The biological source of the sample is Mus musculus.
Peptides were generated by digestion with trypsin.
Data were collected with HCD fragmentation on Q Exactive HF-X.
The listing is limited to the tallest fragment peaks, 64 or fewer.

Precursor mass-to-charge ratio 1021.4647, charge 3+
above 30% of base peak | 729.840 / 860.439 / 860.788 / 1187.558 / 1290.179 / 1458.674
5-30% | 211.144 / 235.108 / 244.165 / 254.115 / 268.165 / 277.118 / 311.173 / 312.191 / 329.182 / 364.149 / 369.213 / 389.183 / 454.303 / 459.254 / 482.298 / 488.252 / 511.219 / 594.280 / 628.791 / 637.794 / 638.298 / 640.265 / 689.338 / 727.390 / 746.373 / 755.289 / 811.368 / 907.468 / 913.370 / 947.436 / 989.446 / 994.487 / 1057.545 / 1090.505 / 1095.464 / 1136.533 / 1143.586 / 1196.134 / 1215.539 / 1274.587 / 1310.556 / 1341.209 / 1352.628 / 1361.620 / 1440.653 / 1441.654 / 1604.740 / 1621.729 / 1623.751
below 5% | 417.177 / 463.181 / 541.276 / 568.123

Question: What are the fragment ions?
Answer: 244.165 -> y2 +PK, 459.254 -> y4 +SQ, 689.338 -> y6 +TE, 746.373 -> y7 +G, 989.446 -> y9 +EN, 1090.505 -> y10 +T, 1187.558 -> y11 +P, 594.280 -> y11++, 1274.587 -> y12 +S, 637.794 -> y12++, 1361.620 -> y13 +S, 1458.674 -> y14 +P, 729.840 -> y14++, 1621.729 -> y15 +Y, 811.368 -> y15++, 235.108 -> b2 +SF, 364.149 -> b3 +E, 511.219 -> b4 +F, 640.265 -> b5 +E, 755.289 -> b6 +D, 913.370 -> b8 +AS, 1441.654 -> b13, 1604.740 -> b14 +Y, 628.791 -> y12-H2O++, 1440.653 -> y14-H2O, 1095.464 -> b10-H2O, 1310.556 -> b12-H2O, 277.118 -> int FE, 311.173 -> int SLQ-H2O, 329.182 -> int SLQ, 463.181 -> int FEDA, 638.298 -> y12++ isotope

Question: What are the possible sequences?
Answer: SFEFEDASSLQSLYPSSPTENGTESQPK (0.99)

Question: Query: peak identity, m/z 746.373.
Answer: The ion y7 gives the peak at m/z 746.373; it corresponds to the last 7 residues (GTESQPK), charge 1+.

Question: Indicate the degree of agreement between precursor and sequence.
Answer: The theoretical m/z is 1021.4632, which gives an error of +1.5 ppm.

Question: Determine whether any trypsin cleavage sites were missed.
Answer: No missed sites.

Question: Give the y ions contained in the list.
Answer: y2, y4, y6, y7, y9, y10, y11, y12, y13, y14 and y15.